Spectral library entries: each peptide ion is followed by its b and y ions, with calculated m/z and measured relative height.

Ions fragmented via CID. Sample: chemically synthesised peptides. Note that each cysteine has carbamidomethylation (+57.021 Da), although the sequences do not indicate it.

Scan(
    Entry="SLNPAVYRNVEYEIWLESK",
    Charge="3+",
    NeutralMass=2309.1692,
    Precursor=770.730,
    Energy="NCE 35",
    mz=np.array([234.145, 315.166, 363.187, 412.219, 451.248, 452.742, 476.271, 483.256, 508.270, 534.274, 557.804, 582.325, 598.795, 622.325, 648.330, 662.351, 703.857, 705.351, 745.388, 775.435, 783.402, 864.933, 901.489, 904.477, 917.960, 949.986, 1015.532, 1039.023, 1067.541, 1082.539, 1112.076, 1114.600, 1196.583, 1243.643, 1295.652, 1409.695, 1535.749, 1648.833]),
    intensity=np.array([2, 6, 6, 3, 2, 3, 13, 4, 4, 9, 14, 9, 6, 22, 6, 100, 6, 13, 22, 9, 7, 37, 5, 15, 21, 6, 3, 11, 22, 15, 1, 7, 13, 6, 2, 2, 1, 1]),
    label=["y2", "b3", "y3", "b4", "b8++", "y7++", "y4", "b5", "b9++", "y8++", "b10++", "b6", "y9++", "b11++", "y10++", "y5", "b12++", "y11++", "b7", "y6", "y12++", "y13++", "b8", "y7", "b15++", "y15++", "b9", "b17++", "y8", "b18++", "y18++", "b10", "y9", "b11", "y10", "y11", "b13", "b14"]
)

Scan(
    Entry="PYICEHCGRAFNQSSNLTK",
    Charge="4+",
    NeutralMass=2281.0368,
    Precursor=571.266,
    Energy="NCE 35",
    mz=np.array([181.126, 238.147, 248.160, 261.123, 325.179, 361.245, 374.207, 389.209, 391.836, 400.673, 415.515, 422.558, 441.565, 446.230, 475.287, 480.689, 502.552, 519.764, 534.238, 540.595, 545.238, 555.283, 562.320, 574.249, 583.609, 587.250, 603.259, 633.333, 636.953, 641.274, 649.352, 661.844, 663.281, 674.648, 678.969, 712.651, 753.324, 777.410, 800.340, 860.870, 891.453, 904.386, 960.370, 961.407, 1011.468, 1038.521, 1109.559, 1244.530]),
    intensity=np.array([1, 1, 2, 8, 2, 2, 2, 2, 2, 6, 1, 2, 2, 1, 5, 6, 7, 4, 9, 9, 26, 7, 100, 1, 4, 2, 3, 2, 24, 11, 12, 10, 8, 45, 8, 10, 8, 5, 6, 2, 3, 2, 1, 5, 1, 1, 1, 1]),
    label=["y3++", "y4++", "y2", "b2", "y6++", "y3", "b3", "y7++", "b9+++", "b6++", "b10+++", "y11+++", "y12+++", "y8++", "y4", "b7++", "b12+++", "y9++", "b4", "y14+++", "b13+++", "y10++", "y5", "b14+++", "y15+++", "b9++", "b15+++", "y11++", "y16+++", "b16+++", "y6", "y12++", "b5", "y17+++", "b17+++", "b18+++", "b12++", "y7", "b6", "b14++", "y8", "b15++", "b7", "b16++", "y17++", "y9", "y10", "b10"]
)

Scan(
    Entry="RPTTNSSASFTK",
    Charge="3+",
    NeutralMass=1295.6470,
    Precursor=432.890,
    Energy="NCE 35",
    mz=np.array([147.113, 178.108, 198.118, 228.632, 241.634, 248.160, 254.161, 277.153, 285.653, 320.669, 329.169, 355.209, 364.185, 372.685, 395.229, 408.204, 421.206, 451.720, 456.257, 471.730, 482.261, 522.254, 525.254, 553.298, 570.299, 575.778, 640.330, 657.331, 727.362, 744.363, 815.401, 841.405, 942.453]),
    intensity=np.array([1, 1, 1, 1, 1, 1, 3, 4, 1, 6, 10, 9, 16, 6, 3, 5, 100, 1, 2, 1, 10, 1, 1, 16, 8, 2, 7, 2, 3, 1, 1, 1, 1]),
    label=["y1", "b3++", "y3++", "b4++", "y4++", "y2", "b2", "y5++", "b5++", "y6++", "b6++", "b3", "y7++", "b7++", "y3", "b8++", "y8++", "b9++", "b4", "y9++", "y4", "y10++", "b10++", "y5", "b5", "b11++", "y6", "b6", "y7", "b7", "b8", "y8", "y9"]
)

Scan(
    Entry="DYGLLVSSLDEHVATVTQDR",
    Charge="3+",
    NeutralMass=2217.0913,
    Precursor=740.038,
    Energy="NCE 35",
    mz=np.array([260.130, 279.098, 290.146, 336.119, 360.188, 418.204, 445.241, 449.203, 513.770, 519.252, 562.287, 578.291, 618.321, 635.805, 661.356, 665.320, 692.347, 714.854, 719.368, 748.388, 750.372, 779.379, 790.405, 800.896, 828.913, 835.420, 850.430, 885.455, 889.474, 900.954, 941.997, 948.504, 964.984, 970.508, 1022.497, 1026.533, 1063.531, 1155.575, 1192.573, 1383.686, 1428.701, 1499.738, 1600.785]),
    intensity=np.array([1, 5, 1, 14, 1, 3, 1, 14, 2, 10, 22, 4, 6, 8, 22, 5, 8, 3, 17, 3, 2, 74, 8, 3, 86, 2, 5, 100, 4, 5, 4, 2, 3, 44, 1, 2, 1, 1, 1, 1, 1, 1, 1]),
    label=["y4++", "b2", "y2", "b3", "y6++", "y3", "y8++", "b4", "y9++", "y4", "b5", "y10++", "y5", "y11++", "b6", "b12++", "y12++", "b13++", "y6", "b7", "b14++", "y14++", "y7", "b15++", "y15++", "b8", "b16++", "y16++", "y8", "b17++", "y17++", "b9", "b18++", "y18++", "b19++", "y9", "b10", "y10", "b11", "y12", "b13", "b14", "b15"]
)